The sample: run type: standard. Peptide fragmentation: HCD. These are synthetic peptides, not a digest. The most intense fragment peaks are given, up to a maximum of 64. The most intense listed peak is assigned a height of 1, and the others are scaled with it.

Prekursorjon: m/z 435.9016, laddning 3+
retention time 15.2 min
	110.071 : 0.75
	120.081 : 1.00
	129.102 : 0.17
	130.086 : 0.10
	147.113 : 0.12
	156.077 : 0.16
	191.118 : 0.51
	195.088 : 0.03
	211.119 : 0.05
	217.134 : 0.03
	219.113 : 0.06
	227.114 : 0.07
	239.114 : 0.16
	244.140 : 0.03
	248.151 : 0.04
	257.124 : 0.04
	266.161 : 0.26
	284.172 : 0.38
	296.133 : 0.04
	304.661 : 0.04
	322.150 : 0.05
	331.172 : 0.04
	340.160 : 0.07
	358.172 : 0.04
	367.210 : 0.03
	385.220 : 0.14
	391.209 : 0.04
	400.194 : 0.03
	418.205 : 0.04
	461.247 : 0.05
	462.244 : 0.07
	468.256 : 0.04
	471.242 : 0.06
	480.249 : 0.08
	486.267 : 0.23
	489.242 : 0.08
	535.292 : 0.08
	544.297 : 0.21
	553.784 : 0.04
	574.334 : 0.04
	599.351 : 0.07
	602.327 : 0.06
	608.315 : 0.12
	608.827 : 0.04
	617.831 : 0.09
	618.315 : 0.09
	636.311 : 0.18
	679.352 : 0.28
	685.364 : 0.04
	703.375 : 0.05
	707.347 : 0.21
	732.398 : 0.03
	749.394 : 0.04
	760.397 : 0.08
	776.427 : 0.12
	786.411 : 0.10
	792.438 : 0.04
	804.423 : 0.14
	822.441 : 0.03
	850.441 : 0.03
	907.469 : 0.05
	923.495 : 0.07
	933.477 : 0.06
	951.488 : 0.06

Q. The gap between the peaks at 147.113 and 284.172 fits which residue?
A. Here the gap is 137.059, a match for histidine (H) with its residue mass of 137.059.

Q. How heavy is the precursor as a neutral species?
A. Mass (neutral) 1304.683 Da, computed as (m/z − 1.00728) × 3.

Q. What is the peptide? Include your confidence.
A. AFSRSSALTTHK (99%)

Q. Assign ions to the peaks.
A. 110.071: Imm-H, 120.081: Imm-F, 129.102: y1-H2O, 130.086: y1-NH3, 147.113: y1, 191.118: a2, 211.119: int. TH-CO, 219.113: b2, 239.114: int. TH, 244.140: int. SR, 266.161: y2-H2O, 284.172: y2, 322.150: int. TTH-H2O, 331.172: int. SRS, 340.160: int. TTH, 367.210: y3-H2O, 385.220: y3, 391.209: int. FSR, 418.205: int. SRSS, 461.247: b9++, 462.244: b4, 468.256: y4-H2O, 486.267: y4, 535.292: y10-H2O++, 544.297: y10++, 599.351: y5, 608.315: a6, 608.827: y11-H2O++, 617.831: y11++, 636.311: b6, 679.352: a7, 707.347: b7